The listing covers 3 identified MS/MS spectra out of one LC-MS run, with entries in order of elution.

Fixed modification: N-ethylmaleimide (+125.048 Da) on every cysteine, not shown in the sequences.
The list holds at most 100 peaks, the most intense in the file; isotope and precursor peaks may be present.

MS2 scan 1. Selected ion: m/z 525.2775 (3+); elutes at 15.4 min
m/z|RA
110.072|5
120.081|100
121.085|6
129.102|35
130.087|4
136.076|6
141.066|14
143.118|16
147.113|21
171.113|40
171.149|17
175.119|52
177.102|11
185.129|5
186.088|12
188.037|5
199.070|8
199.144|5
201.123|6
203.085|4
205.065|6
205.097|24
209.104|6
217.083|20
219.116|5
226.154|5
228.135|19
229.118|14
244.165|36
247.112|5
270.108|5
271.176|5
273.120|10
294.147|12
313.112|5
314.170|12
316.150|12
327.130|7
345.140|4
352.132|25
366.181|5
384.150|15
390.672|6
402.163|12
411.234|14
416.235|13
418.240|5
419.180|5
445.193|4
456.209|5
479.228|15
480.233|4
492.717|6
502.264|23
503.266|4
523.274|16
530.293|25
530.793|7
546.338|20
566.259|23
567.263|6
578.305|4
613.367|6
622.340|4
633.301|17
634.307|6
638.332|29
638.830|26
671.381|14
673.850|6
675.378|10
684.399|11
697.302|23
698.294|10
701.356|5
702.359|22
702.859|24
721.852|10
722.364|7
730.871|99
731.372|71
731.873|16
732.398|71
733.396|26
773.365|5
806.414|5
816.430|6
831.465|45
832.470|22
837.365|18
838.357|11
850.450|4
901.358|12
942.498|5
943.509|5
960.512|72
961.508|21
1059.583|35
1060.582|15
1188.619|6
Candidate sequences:
  IGGASEVEVGEKKDR, very high, 99%
Mods: none
Intensity explained: 56%
Peak assignments: 175.119 y1, 418.240 y3, 546.338 y4, 675.378 y5, 732.398 y6, 831.465 y7, 416.235 y7(2+), 960.512 y8, 1059.583 y9, 530.293 y9(2+), 1188.619 y10, 638.332 y11(2+), 673.850 y12(2+), 702.359 y13(2+), 730.871 y14(2+), 171.113 b2, 228.135 b3, 273.120 y2-17, 942.498 y8-18, 722.364 y14-17(2+), 143.118 a2, 186.088 GGA internal, 199.070 SE-18 internal, 201.123 EV-28 internal, 217.083 SE internal, 229.118 EV internal, 316.150 SEV internal, 345.140 GASE internal, 445.193 SEVE internal, 530.793 y9(2+) iso1, 638.830 y11(2+) iso1, 702.859 y13(2+) iso1, 731.372 y14(2+) iso1, 731.873 y14(2+) iso2, 733.396 y6 iso1, 832.470 y7 iso1, 943.509 y8-18 iso1, 961.508 y8 iso1, 1060.582 y9 iso1

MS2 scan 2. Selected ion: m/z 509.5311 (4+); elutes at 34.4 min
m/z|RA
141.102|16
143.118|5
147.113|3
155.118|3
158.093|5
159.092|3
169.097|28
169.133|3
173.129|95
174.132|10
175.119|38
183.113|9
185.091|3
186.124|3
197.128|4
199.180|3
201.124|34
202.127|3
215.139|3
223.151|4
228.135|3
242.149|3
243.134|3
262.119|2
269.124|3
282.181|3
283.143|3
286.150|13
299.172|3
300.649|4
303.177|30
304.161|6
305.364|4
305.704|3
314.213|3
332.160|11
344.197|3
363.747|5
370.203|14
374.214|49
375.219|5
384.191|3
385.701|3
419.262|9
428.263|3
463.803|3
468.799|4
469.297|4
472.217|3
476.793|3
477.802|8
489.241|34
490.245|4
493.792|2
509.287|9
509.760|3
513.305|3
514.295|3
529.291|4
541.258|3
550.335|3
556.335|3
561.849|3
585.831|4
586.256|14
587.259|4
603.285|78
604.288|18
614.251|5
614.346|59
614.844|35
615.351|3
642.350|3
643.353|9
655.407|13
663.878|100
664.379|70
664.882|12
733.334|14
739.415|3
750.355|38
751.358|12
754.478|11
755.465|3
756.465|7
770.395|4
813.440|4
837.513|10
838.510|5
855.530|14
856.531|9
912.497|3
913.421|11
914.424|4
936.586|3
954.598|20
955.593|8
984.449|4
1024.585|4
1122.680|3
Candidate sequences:
  KIKDAVVTVPAYFNDAQR, very high, 99%
Mods: none
Intensity explained: 61%
Peak assignments: 175.119 y1, 303.177 y2, 374.214 y3, 489.241 y4, 603.285 y5, 750.355 y6, 913.421 y7, 984.449 y8, 541.258 y9(2+), 556.335 b5, 655.407 b6, 754.478 b7, 855.530 b8, 428.263 b8(2+), 954.598 b9, 477.802 b9(2+), 1122.680 b11, 561.849 b11(2+), 158.093 y1-17, 286.150 y2-17, 472.217 y4-17, 586.256 y5-17, 733.334 y6-17, 837.513 b8-18, 419.262 b8-18(2+), 936.586 b9-18, 468.799 b9-18(2+), 141.102 PA-28 internal, 169.097 PA internal, 169.133 VP-28 internal, 173.129 VT-28 internal, 183.113 VT-18 internal, 197.128 VP internal, 201.124 VT internal, 262.119 FN internal, 332.160 PAY internal, 174.132 VT-28 internal iso1, 202.127 VT internal iso1, 375.219 y3 iso1, 469.297 b9-18(2+) iso1, 490.245 y4 iso1, 587.259 y5-17 iso1, 604.288 y5 iso1, 751.358 y6 iso1, 838.510 b8-18 iso1, 856.531 b8 iso1, 914.424 y7 iso1

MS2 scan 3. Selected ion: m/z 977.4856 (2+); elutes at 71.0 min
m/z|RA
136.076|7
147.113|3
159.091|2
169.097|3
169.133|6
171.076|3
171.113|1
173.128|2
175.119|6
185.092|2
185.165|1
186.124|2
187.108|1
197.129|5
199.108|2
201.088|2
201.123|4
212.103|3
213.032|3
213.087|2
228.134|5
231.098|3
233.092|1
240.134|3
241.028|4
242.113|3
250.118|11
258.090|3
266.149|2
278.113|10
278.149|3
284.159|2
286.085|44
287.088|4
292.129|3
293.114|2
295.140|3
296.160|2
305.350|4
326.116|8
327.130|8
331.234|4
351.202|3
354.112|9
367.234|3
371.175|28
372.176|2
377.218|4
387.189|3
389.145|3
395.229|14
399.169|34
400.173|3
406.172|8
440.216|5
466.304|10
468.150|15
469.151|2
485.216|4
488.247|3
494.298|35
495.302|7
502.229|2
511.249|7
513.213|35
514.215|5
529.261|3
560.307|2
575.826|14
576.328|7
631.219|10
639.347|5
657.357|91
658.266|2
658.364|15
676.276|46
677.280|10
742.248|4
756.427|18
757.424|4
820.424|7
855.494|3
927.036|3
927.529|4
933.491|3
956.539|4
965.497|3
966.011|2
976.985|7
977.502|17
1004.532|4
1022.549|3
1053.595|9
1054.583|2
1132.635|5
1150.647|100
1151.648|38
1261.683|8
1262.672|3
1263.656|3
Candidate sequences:
  CGINYQPPTVVPGGDLAK, very high, 99%
Mods: only the fixed ones
Intensity explained: 78%
Peak assignments: 147.113 y1, 331.234 y3, 560.307 y6, 657.357 y7, 756.427 y8, 855.494 y9, 956.539 y10, 1053.595 y11, 1150.647 y12, 575.826 y12(2+), 286.085 b2, 399.169 b3, 513.213 b4, 676.276 b5, 201.123 y2-17, 639.347 y7-18, 1132.635 y12-18, 1261.683 y13-17, 658.266 b5-18, 258.090 a2, 371.175 a3, 485.216 a4, 169.133 VP-28 internal, 171.113 GI internal, 197.129 VP internal, 199.108 PT internal, 212.103 PGG internal, 228.134 IN internal, 250.118 NY-28 internal, 278.113 NY internal, 278.149 PPT-18 internal, 292.129 YQ internal, 296.160 PPT internal, 327.130 PGGD internal, 395.229 PPTV internal, 406.172 NYQ internal, 440.216 PGGDL internal, 494.298 PPTVV internal, 511.249 PGGDLA internal, 136.076 Y immonium, 287.088 b2 iso1, 372.176 a3 iso1, 400.173 b3 iso1, 495.302 PPTVV internal iso1, 514.215 b4 iso1, 576.328 y12(2+) iso1, 658.364 y7 iso1, 677.280 b5 iso1, 757.424 y8 iso1, 1151.648 y12 iso1

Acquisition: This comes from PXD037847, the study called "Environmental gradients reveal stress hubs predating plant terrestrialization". The study exposed the streptophyte alga Mesotaenium endlicherianum to a grid of temperature and light conditions and profiled gene expression by RNA-seq to find conserved stress-response hubs. Proteomics was used on lipid droplets isolated from cultured cells to characterise lipid droplet proteins. Conditions of this sample: organism: Mesotaenium endlicherianum; medium: Woods Hole medium; time: 23 days growth; setting: 22 °C, 70-80 µmol photons m-2 s-1. Proteolytic enzyme: trypsin. Instrument: Q Exactive HF (fragmentation by HCD).